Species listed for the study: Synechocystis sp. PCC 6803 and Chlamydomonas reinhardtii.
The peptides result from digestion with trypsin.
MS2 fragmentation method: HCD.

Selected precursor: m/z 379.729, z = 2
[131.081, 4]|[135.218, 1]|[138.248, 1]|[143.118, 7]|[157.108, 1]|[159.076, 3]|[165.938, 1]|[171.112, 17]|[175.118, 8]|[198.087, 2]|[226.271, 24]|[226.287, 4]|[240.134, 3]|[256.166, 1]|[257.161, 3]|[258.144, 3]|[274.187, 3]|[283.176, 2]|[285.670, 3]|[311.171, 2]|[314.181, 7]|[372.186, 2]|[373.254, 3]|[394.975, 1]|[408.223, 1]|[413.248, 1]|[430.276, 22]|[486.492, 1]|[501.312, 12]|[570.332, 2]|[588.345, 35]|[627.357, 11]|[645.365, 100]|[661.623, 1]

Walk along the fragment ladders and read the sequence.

With a charge of 2+, the precursor at m/z 379.729 amounts to 757.443 Da as a neutral molecule.

The y ions, taken from the C-terminus, build up from water plus a proton (19.018):
y1 175.118: +156.100 = R
y2 274.187: +99.069 = V
y3 373.254: +99.067 = V
y4 430.276: +57.022 = G
y5 501.312: +71.036 = A
y6 588.345: +87.033 = S
y7 645.365: +57.020 = G
Delta mass, final y ion to intact peptide (MH+): 113.09 = L/I

b ladder, read from the N-terminal end, beginning with a proton (1.007):
b2 171.112: +170.105 = a mass that would fit A + V, or G + L/I
b3 258.144: +87.032 = S

The match is the peptide IGSAGVVR. Its calculated mass is 757.445 Da. The masses do not tell L from I, so that choice is not read from the ladders.

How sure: high, 99%
Explained peaks:
m/z 645.37: y(7)
m/z 588.35: y(6)
m/z 430.28: y(4)
m/z 171.11: b(2)
m/z 501.31: y(5)
m/z 627.36: y(7)-H2O
m/z 175.12: y(1)
m/z 314.18: y(7)-H2O++
m/z 143.12: a(2)
m/z 131.08: internal SA-CO
m/z 257.16: y(2)-NH3
m/z 373.25: y(3)
m/z 274.19: y(2)
m/z 159.08: internal SA
m/z 285.67: y(6)-H2O++
m/z 240.13: b(3)-H2O
m/z 258.14: b(3)
m/z 311.17: b(4)-H2O
m/z 570.33: y(6)-H2O
m/z 413.25: y(4)-NH3
m/z 256.17: internal GVV
m/z 157.11: y(1)-H2O